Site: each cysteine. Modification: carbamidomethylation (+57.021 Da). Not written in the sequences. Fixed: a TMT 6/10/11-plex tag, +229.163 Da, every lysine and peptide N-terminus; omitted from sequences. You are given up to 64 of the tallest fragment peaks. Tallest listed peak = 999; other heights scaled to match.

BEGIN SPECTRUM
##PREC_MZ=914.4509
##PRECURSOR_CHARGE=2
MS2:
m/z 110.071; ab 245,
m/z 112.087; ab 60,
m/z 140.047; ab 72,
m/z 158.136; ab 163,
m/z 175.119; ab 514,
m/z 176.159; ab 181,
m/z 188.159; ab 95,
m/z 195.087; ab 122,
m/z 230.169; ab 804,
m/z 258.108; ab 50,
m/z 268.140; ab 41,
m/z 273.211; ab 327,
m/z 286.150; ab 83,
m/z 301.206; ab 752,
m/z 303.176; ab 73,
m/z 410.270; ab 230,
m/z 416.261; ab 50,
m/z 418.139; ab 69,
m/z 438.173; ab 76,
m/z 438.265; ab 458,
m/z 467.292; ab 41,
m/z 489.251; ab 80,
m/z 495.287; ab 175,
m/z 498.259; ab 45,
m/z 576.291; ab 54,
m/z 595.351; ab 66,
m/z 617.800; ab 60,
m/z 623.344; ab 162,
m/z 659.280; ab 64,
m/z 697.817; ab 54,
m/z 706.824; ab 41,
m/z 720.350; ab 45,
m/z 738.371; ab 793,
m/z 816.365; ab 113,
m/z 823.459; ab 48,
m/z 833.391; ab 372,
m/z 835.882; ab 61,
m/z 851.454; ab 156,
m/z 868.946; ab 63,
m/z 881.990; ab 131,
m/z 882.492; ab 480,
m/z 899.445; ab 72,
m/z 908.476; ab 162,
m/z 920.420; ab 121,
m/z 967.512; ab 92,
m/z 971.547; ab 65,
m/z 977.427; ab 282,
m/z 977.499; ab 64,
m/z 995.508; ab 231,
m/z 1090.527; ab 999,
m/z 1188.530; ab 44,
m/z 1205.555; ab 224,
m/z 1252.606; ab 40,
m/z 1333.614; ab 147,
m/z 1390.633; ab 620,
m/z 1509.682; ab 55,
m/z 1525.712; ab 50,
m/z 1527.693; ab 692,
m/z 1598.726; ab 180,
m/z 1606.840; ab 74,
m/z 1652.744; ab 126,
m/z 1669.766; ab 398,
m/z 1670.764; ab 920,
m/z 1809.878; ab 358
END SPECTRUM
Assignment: AHGQDLGSP[+15.9949]GSCIQR
ID confidence: 0.75
Observed mass: 1826.887 Da
Marked peaks: 110.071: imm H; 112.087: imm R-NH3; 175.119: y1; 195.087: internal HG; 230.169: tag ion; 258.108: internal GSP[+15.9949]; 273.211: a1; 286.150: y2-NH3; 301.206: b1; 303.176: y2; 410.270: a2; 416.261: y3; 418.139: internal P[+15.9949]GSC; 438.173: internal HGQD; 438.265: b2; 467.292: a3; 489.251: b8-H2O++; 495.287: b3; 498.259: b8++; 576.291: y4; 595.351: a4; 617.800: b11-H2O++; 623.344: b4; 659.280: internal P[+15.9949]GSCIQ; 697.817: b12-H2O++; 706.824: b12++; 720.350: y6; 738.371: b5; 816.365: y7-NH3; 823.459: a6; 833.391: y7; 851.454: b6; 908.476: b7; 920.420: y8; 967.512: a8; 977.499: b8-H2O; 995.508: b8; 1090.527: y10; 1188.530: y11-NH3; 1205.555: y11; 1252.606: b11; 1333.614: y12; 1390.633: y13; 1509.682: y14-H2O; 1525.712: b13; 1527.693: y14

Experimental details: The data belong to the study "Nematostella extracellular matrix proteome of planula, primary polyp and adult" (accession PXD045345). The sample comes from Nematostella vectensis. Recorded for this sample: material: decellularized mesoglea (extracellular matrix). The enzyme used for digestion was trypsin. Instrument = Q Exactive.